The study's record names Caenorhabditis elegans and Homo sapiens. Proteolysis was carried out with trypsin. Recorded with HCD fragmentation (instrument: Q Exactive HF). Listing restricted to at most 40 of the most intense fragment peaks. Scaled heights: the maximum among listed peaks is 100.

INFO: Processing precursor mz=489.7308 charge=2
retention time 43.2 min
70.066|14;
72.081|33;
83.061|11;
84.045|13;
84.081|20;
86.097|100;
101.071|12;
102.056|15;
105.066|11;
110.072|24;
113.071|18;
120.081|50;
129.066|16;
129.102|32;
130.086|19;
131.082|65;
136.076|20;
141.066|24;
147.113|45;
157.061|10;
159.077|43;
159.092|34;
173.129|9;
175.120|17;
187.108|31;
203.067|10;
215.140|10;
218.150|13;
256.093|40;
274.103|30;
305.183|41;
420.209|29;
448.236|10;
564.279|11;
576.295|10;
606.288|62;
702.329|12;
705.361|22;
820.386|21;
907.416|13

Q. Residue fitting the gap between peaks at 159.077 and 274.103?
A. Peak-to-peak difference 115.026; matches aspartate (D), residue mass 115.027.

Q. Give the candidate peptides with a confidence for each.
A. ASDVWDSAK
Confidence: almost certain, 99%

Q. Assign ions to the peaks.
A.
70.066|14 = n/a;
72.081|33 = Imm-V;
83.061|11 = n/a;
84.045|13 = n/a;
84.081|20 = Imm-K-17;
86.097|100 = n/a;
101.071|12 = n/a;
102.056|15 = n/a;
105.066|11 = n/a;
110.072|24 = n/a;
113.071|18 = n/a;
120.081|50 = n/a;
129.066|16 = n/a;
129.102|32 = y(1)-18;
130.086|19 = y(1)-17;
131.082|65 = a(2);
136.076|20 = n/a;
141.066|24 = b(2)-18;
147.113|45 = y(1);
157.061|10 = n/a;
159.077|43 = b(2);
159.092|34 = Imm-W;
173.129|9 = n/a;
175.120|17 = n/a;
187.108|31 = n/a;
203.067|10 = internal SD;
215.140|10 = n/a;
218.150|13 = y(2);
256.093|40 = b(3)-18;
274.103|30 = b(3);
305.183|41 = y(3);
420.209|29 = y(4);
448.236|10 = n/a;
564.279|11 = n/a;
576.295|10 = n/a;
606.288|62 = y(5);
702.329|12 = n/a;
705.361|22 = y(6);
820.386|21 = y(7);
907.416|13 = y(8)

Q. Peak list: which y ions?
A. y1, y2, y3, y4, y5, y6, y7 and y8.